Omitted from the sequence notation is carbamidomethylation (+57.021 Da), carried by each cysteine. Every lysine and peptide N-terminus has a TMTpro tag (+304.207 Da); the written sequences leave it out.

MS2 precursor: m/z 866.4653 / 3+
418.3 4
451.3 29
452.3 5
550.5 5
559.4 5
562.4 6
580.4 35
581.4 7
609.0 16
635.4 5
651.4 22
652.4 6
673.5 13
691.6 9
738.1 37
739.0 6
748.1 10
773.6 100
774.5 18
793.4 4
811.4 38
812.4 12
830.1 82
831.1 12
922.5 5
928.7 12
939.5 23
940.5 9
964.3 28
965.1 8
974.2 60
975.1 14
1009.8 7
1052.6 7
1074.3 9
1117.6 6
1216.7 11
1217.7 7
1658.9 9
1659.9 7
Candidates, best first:
- ICPVETLVEEAIQCAEK: very high
Calculated mass: 2596.3738 Da; Error: +0.1 ppm; Matched intensity: 82%; Backbone bonds with an ion: 11 of 16; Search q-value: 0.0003; Taxon: Homo sapiens; Neutral mass: 2596.374 Da; Order taken from the database: C2-L7
Fragment matches: y1 (451.3), y2 (580.4), y3 (651.4), y4 (811.4), y5 (939.5), y6 (1052.6), y9++ (691.6), b1 (418.3), b7 (1117.6), b7++ (559.4), b8 (1216.7), b8++ (609.0), b9++ (673.5), b10++ (738.1), b11++ (773.6), b12 (1658.9), b12++ (830.1), b14++ (974.2), b15++ (1009.8), b16++ (1074.3), y4-H2O (793.4), y5-NH3 (922.5), y1 iso1 (452.3), y2 iso1 (581.4), y3 iso1 (652.4), y4 iso1 (812.4), y5 iso1 (940.5), b8 iso1 (1217.7), b12 iso1 (1659.9)

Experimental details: Species: Homo sapiens. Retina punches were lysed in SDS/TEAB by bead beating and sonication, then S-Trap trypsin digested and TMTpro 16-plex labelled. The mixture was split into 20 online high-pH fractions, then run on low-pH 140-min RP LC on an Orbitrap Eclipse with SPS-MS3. Experimental condition: material: retina (macular punch inferior to fovea); mixed in multiplex: post-mortem interval 12 h and 18 h, 7 donors; fraction: high pH fraction 26% acetonitrile. Protein cleavage by trypsin. Instrument: Orbitrap Eclipse (fragmentation by CID). Low-resolution MS/MS; allow 0.5 m/z on fragment masses.